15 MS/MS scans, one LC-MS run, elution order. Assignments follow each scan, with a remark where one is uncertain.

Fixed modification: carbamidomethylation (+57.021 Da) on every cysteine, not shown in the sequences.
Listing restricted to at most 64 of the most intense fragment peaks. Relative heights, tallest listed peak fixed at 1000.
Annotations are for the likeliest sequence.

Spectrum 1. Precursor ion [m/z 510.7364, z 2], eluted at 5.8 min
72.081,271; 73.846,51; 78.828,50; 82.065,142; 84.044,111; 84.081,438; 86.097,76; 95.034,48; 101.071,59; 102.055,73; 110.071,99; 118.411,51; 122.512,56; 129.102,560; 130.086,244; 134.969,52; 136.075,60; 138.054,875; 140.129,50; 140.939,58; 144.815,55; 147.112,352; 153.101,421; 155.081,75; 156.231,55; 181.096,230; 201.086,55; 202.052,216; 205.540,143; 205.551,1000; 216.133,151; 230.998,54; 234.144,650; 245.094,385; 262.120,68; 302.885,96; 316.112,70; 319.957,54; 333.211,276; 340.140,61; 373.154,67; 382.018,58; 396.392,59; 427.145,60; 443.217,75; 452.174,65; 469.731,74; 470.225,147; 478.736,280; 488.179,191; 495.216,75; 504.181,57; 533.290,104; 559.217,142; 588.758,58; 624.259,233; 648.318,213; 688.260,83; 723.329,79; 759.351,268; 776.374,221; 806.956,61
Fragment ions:
* 147.11 = y1+
* 234.14 = y2+
* 333.21 = y3+
* 533.29 = y5+
* 648.32 = y6+
* 776.37 = y7+
* 245.09 = b2+
* 373.15 = b3+
* 488.18 = b4+
* 559.22 = b5+
* 688.26 = b6+
* 129.10 = y1-H2O+
* 130.09 = y1-NH3+
* 216.13 = y2-H2O+
* 759.35 = y7-NH3+
* 316.11 = internal-DAE
* 72.08 = immonium V
* 84.04 = immonium E-H2O
* 84.08 = immonium K-NH3
* 101.07 = immonium Q
* 102.06 = immonium E
Best candidate: [Acetyl]-AMQDAEVSK
Confidence in the match: probable, 90%
Matched intensity: 47%

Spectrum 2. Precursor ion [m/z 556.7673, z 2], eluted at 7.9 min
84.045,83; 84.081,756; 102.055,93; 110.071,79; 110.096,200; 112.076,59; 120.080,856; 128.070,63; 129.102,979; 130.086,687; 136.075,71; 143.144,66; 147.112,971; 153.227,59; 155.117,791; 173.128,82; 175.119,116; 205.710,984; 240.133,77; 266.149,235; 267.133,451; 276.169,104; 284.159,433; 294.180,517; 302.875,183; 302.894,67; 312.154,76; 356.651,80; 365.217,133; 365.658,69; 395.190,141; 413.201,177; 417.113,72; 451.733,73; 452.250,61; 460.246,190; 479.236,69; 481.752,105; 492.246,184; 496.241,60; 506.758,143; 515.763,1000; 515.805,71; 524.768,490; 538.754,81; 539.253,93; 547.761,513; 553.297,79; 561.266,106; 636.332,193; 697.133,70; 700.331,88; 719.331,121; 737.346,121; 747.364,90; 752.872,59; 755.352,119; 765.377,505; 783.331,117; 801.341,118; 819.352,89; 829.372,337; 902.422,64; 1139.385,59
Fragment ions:
* 147.11 = y1+
* 294.18 = y2+
* 365.22 = y3+
* 452.25 = y4+
* 553.30 = y5+
* 700.33 = y6+
* 829.37 = y7+
* 479.24 = y8++
* 284.16 = b2+
* 413.20 = b3+
* 819.35 = b7+
* 129.10 = y1-H2O+
* 130.09 = y1-NH3+
* 276.17 = y2-H2O+
* 636.33 = y6-CH4SO+
* 765.38 = y7-CH4SO+
* 266.15 = b2-H2O+
* 267.13 = b2-NH3+
* 395.19 = b3-H2O+
* 496.24 = b4-CH4SO+
* 365.66 = b6-H2O++
* 755.35 = b7-CH4SO+
* 801.34 = b7-H2O+
* 902.42 = b8-CH4SO+
* 128.07 = a1+
* 524.77 = p-CH4SO++
* 547.76 = p-H2O++
* 84.05 = immonium E-H2O
* 84.08 = immonium K-NH3
* 102.06 = immonium E
* 120.08 = immonium F
Best candidate: [Delta:H(2)C(2)]-EKEM[Oxidation]TSAFK
Confidence in the match: probable, 90%
Matched intensity: 62%

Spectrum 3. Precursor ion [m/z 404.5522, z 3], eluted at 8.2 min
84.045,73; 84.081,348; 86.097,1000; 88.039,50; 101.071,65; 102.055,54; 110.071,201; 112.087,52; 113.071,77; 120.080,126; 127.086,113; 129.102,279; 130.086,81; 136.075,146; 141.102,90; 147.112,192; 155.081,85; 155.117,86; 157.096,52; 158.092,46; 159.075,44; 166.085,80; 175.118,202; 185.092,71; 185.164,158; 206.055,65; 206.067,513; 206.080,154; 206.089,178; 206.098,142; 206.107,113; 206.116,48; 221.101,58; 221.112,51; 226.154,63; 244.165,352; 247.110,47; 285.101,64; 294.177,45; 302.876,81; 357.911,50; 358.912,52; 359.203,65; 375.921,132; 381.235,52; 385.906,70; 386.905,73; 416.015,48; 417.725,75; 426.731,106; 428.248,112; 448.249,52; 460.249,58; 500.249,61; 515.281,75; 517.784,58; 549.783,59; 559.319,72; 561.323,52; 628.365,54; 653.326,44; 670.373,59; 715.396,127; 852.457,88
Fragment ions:
* 147.11 = y1+
* 244.17 = y2+
* 428.25 = y4+
* 515.28 = y5+
* 628.37 = y6+
* 715.40 = y7+
* 852.46 = y8+
* 426.73 = y8++
* 500.25 = y9++
* 549.78 = y10++
* 129.10 = y1-H2O+
* 130.09 = y1-NH3+
* 226.15 = y2-H2O+
* 157.10 = y3-H2O++
* 206.12 = y4-NH3++
* 417.73 = y8-H2O++
* 517.78 = y10-CH4SO++
* 185.16 = a2+
* 84.08 = immonium K-NH3
* 86.10 = immonium L/I
* 110.07 = immonium H
Best candidate: IVM[Oxidation]HSLSPSPK
Confidence in the match: secure, 99%
Matched intensity: 48%

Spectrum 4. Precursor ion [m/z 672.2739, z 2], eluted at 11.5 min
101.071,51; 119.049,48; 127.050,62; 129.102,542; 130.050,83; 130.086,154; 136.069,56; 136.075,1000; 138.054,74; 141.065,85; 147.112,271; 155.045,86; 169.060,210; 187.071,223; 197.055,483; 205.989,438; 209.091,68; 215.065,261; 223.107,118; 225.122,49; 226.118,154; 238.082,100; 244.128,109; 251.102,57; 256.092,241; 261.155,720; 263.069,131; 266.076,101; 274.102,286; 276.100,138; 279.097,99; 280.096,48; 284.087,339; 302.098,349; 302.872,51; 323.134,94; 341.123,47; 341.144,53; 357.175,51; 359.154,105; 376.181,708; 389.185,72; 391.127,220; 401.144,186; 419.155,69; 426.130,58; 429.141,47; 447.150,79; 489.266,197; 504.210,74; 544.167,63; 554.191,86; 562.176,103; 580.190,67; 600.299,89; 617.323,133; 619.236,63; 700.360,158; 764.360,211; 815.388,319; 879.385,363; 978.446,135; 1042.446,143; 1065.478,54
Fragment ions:
* 147.11 = y1+
* 261.16 = y2+
* 376.18 = y3+
* 489.27 = y4+
* 617.32 = y5+
* 764.36 = y6+
* 879.39 = y7+
* 1042.45 = y8+
* 215.07 = b2+
* 302.10 = b3+
* 580.19 = b5+
* 129.10 = y1-H2O+
* 130.09 = y1-NH3+
* 244.13 = y2-NH3+
* 359.15 = y3-NH3+
* 600.30 = y5-NH3+
* 700.36 = y6-CH4SO+
* 815.39 = y7-CH4SO+
* 978.45 = y8-CH4SO+
* 1065.48 = y9-CH4SO+
* 197.06 = b2-H2O+
* 284.09 = b3-H2O+
* 447.15 = b4-H2O+
* 562.18 = b5-H2O+
* 130.05 = a1+
* 187.07 = a2+
* 274.10 = a3+
* 223.11 = internal-SY-CO
* 251.10 = internal-SY
* 263.07 = internal-DM[Oxidation]
* 276.10 = internal-M[Oxidation]Q
* 279.10 = internal-YD
* 357.18 = internal-QID
* 389.19 = internal-M[Oxidation]QI
* 391.13 = internal-DM[Oxidation]Q
* 426.13 = internal-YDM[Oxidation]
* 504.21 = internal-DM[Oxidation]QI
* 554.19 = internal-YDM[Oxidation]Q
* 101.07 = immonium Q
* 136.08 = immonium Y
Best candidate: [Acetyl]-DGSYDM[Oxidation]QIDNK
Confidence in the match: probable, 85%
Matched intensity: 78%

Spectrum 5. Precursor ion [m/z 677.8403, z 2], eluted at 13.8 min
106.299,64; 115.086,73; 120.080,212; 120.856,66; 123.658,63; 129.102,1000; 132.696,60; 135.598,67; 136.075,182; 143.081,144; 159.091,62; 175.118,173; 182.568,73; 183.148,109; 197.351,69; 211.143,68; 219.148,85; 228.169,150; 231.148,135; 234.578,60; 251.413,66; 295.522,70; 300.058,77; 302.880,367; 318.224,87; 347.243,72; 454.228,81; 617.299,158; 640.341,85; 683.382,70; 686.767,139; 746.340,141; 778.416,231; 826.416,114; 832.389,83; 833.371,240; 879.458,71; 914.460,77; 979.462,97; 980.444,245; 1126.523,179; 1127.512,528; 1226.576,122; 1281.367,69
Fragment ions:
* 175.12 = y1+
* 617.30 = y6+
* 746.34 = y7+
* 833.37 = y8+
* 980.44 = y9+
* 1127.51 = y10+
* 1226.58 = y11+
* 228.17 = b2+
* 211.14 = b2-NH3+
* 347.24 = a3+
* 120.08 = immonium F
Best candidate: KVFFSEGAQAN[Deamidated]R
Confidence in the match: uncertain, 55%
Also possible: KVFFSEGAQ[Deamidated]ANR, uncertain, 40%

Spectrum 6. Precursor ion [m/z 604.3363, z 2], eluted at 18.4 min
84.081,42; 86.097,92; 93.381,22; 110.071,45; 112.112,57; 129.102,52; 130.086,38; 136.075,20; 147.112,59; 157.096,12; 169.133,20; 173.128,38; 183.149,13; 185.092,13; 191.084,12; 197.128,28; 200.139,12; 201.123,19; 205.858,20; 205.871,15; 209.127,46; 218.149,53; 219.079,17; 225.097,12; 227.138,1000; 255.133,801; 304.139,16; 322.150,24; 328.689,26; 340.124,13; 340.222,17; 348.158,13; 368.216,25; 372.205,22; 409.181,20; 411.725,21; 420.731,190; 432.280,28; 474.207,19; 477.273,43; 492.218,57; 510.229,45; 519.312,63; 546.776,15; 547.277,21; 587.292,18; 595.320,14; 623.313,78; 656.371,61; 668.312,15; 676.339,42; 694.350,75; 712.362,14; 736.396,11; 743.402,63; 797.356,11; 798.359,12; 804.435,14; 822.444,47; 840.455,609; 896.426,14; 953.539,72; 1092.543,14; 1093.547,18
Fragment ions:
* 147.11 = y1+
* 218.15 = y2+
* 432.28 = y4+
* 519.31 = y5+
* 656.37 = y6+
* 328.69 = y6++
* 743.40 = y7+
* 372.21 = y7++
* 840.46 = y8+
* 420.73 = y8++
* 953.54 = y9+
* 477.27 = y9++
* 255.13 = b2+
* 368.22 = b3+
* 129.10 = y1-H2O+
* 130.09 = y1-NH3+
* 200.14 = y2-H2O+
* 201.12 = y2-NH3+
* 822.44 = y8-H2O+
* 411.73 = y8-H2O++
* 227.14 = a2+
* 340.22 = a3+
* 157.10 = internal-PS-CO
* 185.09 = internal-PS
* 225.10 = internal-SH
* 304.14 = internal-PSH-H2O
* 322.15 = internal-PSH
* 409.18 = internal-PSHS
* 510.23 = internal-PSHST
* 623.31 = internal-PSHSTI
* 84.08 = immonium K-NH3
* 86.10 = immonium L/I
* 110.07 = immonium H
Best candidate: [Delta:H(2)C(2)]-DLLPSHSTIAK
Confidence in the match: probable, 85%
Matched intensity: 84%

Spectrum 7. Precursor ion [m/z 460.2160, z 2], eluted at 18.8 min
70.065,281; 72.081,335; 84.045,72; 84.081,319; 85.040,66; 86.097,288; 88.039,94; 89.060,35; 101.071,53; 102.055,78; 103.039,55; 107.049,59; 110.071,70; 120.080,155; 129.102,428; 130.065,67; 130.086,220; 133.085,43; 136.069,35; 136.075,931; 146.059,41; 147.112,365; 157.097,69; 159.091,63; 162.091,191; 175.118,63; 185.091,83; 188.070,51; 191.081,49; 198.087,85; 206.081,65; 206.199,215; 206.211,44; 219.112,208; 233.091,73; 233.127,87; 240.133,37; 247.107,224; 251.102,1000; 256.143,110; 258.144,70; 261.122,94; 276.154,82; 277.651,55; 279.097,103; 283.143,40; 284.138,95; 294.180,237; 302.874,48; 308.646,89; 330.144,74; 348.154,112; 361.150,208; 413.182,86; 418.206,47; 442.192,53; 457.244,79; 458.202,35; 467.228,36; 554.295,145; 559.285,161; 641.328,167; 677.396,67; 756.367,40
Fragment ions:
* 147.11 = y1+
* 276.15 = y2+
* 559.29 = y4+
* 247.11 = b2+
* 361.15 = b3+
* 458.20 = b4+
* 129.10 = y1-H2O+
* 130.09 = y1-NH3+
* 258.14 = y2-H2O+
* 162.09 = a1+
* 219.11 = a2+
* 413.18 = internal-PWE
* 70.07 = immonium P
* 84.05 = immonium E-H2O
* 84.08 = immonium K-NH3
* 102.06 = immonium E
* 136.08 = immonium Y
* 159.09 = immonium W
Best candidate: [Delta:H(2)C(2)]-YGNPWEK
Confidence in the match: favoured, 70%
Also possible: DYSPYFK, outside chance, 20%

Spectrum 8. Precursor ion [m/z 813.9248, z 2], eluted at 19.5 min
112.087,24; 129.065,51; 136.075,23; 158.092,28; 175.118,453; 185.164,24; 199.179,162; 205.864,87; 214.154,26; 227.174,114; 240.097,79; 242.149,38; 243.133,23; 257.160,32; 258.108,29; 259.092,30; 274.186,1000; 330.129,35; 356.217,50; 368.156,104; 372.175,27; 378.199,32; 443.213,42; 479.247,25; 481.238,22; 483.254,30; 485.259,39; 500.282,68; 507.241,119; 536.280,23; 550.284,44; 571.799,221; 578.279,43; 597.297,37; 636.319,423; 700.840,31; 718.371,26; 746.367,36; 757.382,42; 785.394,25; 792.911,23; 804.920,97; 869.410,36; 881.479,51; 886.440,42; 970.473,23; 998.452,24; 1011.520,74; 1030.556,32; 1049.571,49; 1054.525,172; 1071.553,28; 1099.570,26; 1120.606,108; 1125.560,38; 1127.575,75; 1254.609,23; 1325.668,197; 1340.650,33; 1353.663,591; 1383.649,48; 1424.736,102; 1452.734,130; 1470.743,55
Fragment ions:
* 175.12 = y1+
* 274.19 = y2+
* 500.28 = y4+
* 881.48 = y8+
* 1049.57 = y10+
* 1120.61 = y11+
* 636.32 = y12++
* 700.84 = y13++
* 757.38 = y14++
* 227.17 = b2+
* 356.22 = b3+
* 507.24 = b4+
* 578.28 = b5+
* 746.37 = b7+
* 1127.58 = b11+
* 1353.66 = b13+
* 1452.73 = b14+
* 158.09 = y1-NH3+
* 257.16 = y2-NH3+
* 483.25 = y4-NH3+
* 597.30 = y5-NH3+
* 1254.61 = y12-NH3+
* 1383.65 = y13-NH3+
* 199.18 = a2+
* 479.25 = a4+
* 550.28 = a5+
* 718.37 = a7+
* 1099.57 = a11+
* 1325.67 = a13+
* 1424.74 = a14+
* 804.92 = p-H2O++
* 243.13 = internal-IE
* 112.09 = immonium R-NH3
Best candidate: IIEEAPAPGINPEVR plus a sodium ion in place of a proton (+21.982 Da), site not determined
Confidence in the match: probable, 90%

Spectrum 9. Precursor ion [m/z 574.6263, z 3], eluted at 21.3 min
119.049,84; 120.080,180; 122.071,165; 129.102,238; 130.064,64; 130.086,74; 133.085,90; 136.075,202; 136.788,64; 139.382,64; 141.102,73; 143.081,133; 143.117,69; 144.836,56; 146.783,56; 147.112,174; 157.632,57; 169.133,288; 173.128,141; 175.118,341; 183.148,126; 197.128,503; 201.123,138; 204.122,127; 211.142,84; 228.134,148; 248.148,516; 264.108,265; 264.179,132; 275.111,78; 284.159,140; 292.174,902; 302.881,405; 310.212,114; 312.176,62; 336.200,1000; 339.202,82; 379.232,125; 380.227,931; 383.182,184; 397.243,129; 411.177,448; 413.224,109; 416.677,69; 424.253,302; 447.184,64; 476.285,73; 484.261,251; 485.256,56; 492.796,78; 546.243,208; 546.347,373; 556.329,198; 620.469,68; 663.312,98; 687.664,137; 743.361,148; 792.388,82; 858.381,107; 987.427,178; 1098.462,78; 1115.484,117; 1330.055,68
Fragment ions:
* 175.12 = y1+
* 312.18 = y2+
* 413.22 = y3+
* 484.26 = y4+
* 743.36 = y6+
* 858.38 = y7+
* 987.43 = y8+
* 1115.48 = y9+
* 663.31 = y11++
* 197.13 = b2+
* 310.21 = b3+
* 397.24 = b4+
* 1098.46 = y9-NH3+
* 379.23 = b4-H2O+
* 476.29 = b5-H2O+
* 169.13 = a2+
* 339.20 = internal-PLQ
Best candidate: [Delta:H(2)C(2)]-LGLSPLQEDCVATHR
Confidence in the match: probable, 85%
Matched intensity: 23%

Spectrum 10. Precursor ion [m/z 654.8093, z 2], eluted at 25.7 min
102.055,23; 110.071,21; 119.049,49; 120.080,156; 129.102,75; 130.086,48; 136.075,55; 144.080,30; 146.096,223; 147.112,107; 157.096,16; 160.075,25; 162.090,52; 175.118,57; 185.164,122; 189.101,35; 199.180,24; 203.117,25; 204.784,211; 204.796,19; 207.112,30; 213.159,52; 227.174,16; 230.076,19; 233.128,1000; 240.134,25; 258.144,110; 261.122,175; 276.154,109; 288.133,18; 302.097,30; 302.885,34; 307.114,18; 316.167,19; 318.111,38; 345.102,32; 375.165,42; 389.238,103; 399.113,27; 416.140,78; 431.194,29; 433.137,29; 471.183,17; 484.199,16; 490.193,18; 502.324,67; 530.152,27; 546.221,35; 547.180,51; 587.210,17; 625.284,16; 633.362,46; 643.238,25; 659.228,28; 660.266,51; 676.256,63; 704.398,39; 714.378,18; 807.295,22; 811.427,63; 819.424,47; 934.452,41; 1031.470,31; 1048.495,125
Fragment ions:
* 147.11 = y1+
* 276.15 = y2+
* 389.24 = y3+
* 502.32 = y4+
* 633.36 = y5+
* 704.40 = y6+
* 819.42 = y7+
* 934.45 = y8+
* 1048.50 = y9+
* 261.12 = b2+
* 375.17 = b3+
* 490.19 = b4+
* 676.26 = b6+
* 807.30 = b7+
* 129.10 = y1-H2O+
* 130.09 = y1-NH3+
* 258.14 = y2-H2O+
* 1031.47 = y9-NH3+
* 587.21 = b5-H2O+
* 659.23 = b6-NH3+
* 233.13 = a2+
* 199.18 = internal-LI-CO
* 227.17 = internal-LI
* 230.08 = internal-ND
* 302.10 = internal-DDA
* 316.17 = internal-AML
* 318.11 = internal-DAM
* 345.10 = internal-NDD
* 416.14 = internal-NDDA
* 431.19 = internal-DAML
* 433.14 = internal-DDAM
* 102.06 = immonium E
* 120.08 = immonium F
Best candidate: [Delta:H(2)C(2)]-SFNDDAMLIEK
Confidence in the match: favoured, 75%

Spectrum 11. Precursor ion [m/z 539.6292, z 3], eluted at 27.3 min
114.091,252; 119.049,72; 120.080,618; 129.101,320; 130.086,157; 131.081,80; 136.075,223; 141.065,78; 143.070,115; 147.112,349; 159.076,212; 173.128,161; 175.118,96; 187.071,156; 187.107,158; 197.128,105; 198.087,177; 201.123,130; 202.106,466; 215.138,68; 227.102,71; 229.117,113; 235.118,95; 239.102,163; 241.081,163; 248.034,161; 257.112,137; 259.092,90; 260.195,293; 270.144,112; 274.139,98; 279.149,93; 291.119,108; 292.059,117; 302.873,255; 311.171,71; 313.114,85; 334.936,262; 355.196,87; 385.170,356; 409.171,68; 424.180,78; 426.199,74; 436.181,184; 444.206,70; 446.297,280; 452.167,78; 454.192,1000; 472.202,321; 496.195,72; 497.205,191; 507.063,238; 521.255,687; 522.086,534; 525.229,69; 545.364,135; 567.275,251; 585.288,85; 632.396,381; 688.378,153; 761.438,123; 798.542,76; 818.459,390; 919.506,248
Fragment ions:
* 147.11 = y1+
* 260.20 = y2+
* 446.30 = y4+
* 545.36 = y5+
* 632.40 = y6+
* 761.44 = y7+
* 818.46 = y8+
* 919.51 = y9+
* 257.11 = b2+
* 385.17 = b3+
* 472.20 = b4+
* 585.29 = b5+
* 129.10 = y1-H2O+
* 130.09 = y1-NH3+
* 215.14 = y4-NH3++
* 239.10 = b2-H2O+
* 454.19 = b4-H2O+
* 567.28 = b5-H2O+
* 114.09 = a1+
* 229.12 = a2+
* 444.21 = a4+
* 131.08 = internal-TG-CO
* 141.07 = internal-TG-H2O
* 159.08 = internal-TG
* 173.13 = internal-SI-CO
* 187.07 = internal-GE
* 187.11 = internal-SV
* 201.12 = internal-SI
* 274.14 = internal-SVS
Best candidate: [Acetyl]-VDQSILTGESVSVIK
Confidence in the match: probable, 90%
Matched intensity: 52%

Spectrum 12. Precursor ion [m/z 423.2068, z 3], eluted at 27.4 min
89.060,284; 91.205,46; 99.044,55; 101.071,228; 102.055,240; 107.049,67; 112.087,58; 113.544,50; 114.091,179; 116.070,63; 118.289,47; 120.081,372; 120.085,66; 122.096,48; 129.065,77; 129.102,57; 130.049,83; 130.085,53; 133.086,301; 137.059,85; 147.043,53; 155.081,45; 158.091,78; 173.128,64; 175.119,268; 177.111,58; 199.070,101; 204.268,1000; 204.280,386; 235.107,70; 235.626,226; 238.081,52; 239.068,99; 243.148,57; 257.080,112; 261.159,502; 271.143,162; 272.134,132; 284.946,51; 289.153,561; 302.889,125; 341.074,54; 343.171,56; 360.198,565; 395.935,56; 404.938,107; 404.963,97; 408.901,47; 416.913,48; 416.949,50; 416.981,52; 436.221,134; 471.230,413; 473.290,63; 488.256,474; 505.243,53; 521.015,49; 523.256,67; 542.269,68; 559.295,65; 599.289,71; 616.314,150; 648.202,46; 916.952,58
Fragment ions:
* 175.12 = y1+
* 360.20 = y3+
* 488.26 = y4+
* 559.30 = y5+
* 616.31 = y6+
* 289.15 = b2+
* 436.22 = b3+
* 523.26 = b4+
* 158.09 = y1-NH3+
* 272.13 = y2-NH3+
* 343.17 = y3-NH3+
* 471.23 = y4-NH3+
* 542.27 = y5-NH3+
* 599.29 = y6-NH3+
* 271.14 = b2-H2O+
* 505.24 = b4-H2O+
* 114.09 = a1+
* 261.16 = a2+
* 129.07 = internal-GA
* 235.11 = internal-FS
* 101.07 = immonium Q
* 102.06 = immonium E
* 112.09 = immonium R-NH3
* 120.08 = immonium F
Best candidate: [Acetyl]-VFFSEGAQANR
Confidence in the match: probable, 85%
Matched intensity: 53%

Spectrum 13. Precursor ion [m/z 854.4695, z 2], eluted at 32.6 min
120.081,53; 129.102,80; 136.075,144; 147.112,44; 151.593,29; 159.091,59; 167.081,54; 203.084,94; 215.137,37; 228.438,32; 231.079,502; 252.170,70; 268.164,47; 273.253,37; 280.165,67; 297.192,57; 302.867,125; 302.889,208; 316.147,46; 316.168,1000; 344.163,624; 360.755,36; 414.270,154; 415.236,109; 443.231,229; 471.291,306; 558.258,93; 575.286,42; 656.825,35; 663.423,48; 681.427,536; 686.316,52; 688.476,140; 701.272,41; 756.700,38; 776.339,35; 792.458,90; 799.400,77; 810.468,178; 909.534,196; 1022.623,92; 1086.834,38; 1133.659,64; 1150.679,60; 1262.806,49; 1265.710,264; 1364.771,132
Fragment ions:
* 147.11 = y1+
* 414.27 = y4+
* 471.29 = y5+
* 681.43 = y7+
* 810.47 = y8+
* 909.53 = y9+
* 1022.62 = y10+
* 1150.68 = y11+
* 1265.71 = y12+
* 1364.77 = y13+
* 231.08 = b2+
* 344.16 = b3+
* 443.23 = b4+
* 558.26 = b5+
* 686.32 = b6+
* 799.40 = b7+
* 129.10 = y1-H2O+
* 792.46 = y8-H2O+
* 1133.66 = y11-NH3+
* 167.08 = b2-CH4SO+
* 280.17 = b3-CH4SO+
* 203.08 = a2+
* 316.17 = a3+
* 415.24 = a4+
* 268.16 = internal-PLG
Best candidate: [Delta:H(2)C(2)]-M[Oxidation]GLVDQLVEPLGPGIK
Confidence in the match: probable, 90%
Matched intensity: 79%

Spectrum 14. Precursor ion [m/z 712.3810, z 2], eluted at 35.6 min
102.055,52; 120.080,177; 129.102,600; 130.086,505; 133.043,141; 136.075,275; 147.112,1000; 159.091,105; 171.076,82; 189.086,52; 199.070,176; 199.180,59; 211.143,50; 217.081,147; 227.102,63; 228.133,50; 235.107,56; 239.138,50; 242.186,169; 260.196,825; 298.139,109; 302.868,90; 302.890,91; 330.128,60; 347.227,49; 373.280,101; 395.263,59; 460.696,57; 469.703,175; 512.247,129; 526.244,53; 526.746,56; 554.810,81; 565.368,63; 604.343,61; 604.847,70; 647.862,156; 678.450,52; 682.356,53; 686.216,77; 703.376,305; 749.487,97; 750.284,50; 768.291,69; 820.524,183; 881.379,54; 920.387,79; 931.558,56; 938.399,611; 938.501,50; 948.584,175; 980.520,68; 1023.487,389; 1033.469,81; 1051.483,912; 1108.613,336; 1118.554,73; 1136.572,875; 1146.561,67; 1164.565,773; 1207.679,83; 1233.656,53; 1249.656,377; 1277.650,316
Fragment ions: nothing assigned
Best candidate: not identified

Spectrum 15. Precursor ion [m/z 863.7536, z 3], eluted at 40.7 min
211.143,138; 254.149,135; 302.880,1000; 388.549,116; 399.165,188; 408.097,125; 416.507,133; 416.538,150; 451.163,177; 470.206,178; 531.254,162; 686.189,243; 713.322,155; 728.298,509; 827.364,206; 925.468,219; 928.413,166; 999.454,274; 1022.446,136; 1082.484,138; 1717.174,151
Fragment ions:
* 470.21 = y3+
* 728.30 = y6+
* 827.36 = y7+
* 928.41 = y8+
* 999.45 = y9+
Best candidate: GVYP[Oxidation]GSPTSWLVVVMATVGSNYCK picked at isotope +1
Confidence in the match: outside chance, 35%
Also possible: GVYPGSPTSWLVVVM[Oxidation]ATVGSNYCK picked at isotope +1, outside chance, 20%

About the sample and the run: Species of origin: Mus musculus. Experimental condition: genotype: wild type; treatment: anti-MCCA antibody pull-down. Proteolysis was carried out with trypsin. Precursors were fragmented using HCD; instrument: Q Exactive.